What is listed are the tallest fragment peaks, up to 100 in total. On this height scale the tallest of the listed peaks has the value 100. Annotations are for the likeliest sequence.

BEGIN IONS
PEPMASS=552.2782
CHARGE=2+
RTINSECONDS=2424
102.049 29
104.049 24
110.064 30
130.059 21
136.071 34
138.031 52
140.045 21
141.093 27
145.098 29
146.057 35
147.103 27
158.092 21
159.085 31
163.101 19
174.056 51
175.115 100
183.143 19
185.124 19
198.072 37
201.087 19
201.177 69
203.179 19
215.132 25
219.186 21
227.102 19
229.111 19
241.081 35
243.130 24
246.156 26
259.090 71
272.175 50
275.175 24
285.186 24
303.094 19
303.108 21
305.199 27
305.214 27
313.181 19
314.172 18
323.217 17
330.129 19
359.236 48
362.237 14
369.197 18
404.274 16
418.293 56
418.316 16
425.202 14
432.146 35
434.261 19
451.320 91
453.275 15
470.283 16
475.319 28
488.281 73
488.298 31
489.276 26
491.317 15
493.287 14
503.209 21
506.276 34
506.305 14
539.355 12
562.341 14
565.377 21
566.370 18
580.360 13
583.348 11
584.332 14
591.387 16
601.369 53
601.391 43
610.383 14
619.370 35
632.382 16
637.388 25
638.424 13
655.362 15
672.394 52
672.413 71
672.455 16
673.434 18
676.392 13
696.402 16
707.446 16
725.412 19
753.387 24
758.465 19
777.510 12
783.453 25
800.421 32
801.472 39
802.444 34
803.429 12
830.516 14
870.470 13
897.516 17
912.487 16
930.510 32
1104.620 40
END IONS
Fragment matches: 246.156 y2, 359.236 y3, 488.281 y4, 601.369 y5, 672.413 y6, 174.056 b1, 432.146 b3, 158.092 y1-NH3, 583.348 y5-H2O, 584.332 y5-NH3, 912.487 y8-H2O
Proposed sequence: [+42.0106]-MEEAIELAR, more likely than not, 70%; or [+42.0106]-MEEALELAR, less likely, 30%
Observed mass: 1102.542 Da

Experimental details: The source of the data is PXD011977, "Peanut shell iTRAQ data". The material is from Arachis hypogaea. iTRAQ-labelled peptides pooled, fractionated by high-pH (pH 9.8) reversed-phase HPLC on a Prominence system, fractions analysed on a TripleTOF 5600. Experimental condition: run type: fraction series; material: shell; extract: high-pH reversed-phase peptide fraction; itraq channels: mixed treatment conditions. Protease for the digest: trypsin. Acquired on TripleTOF 5600.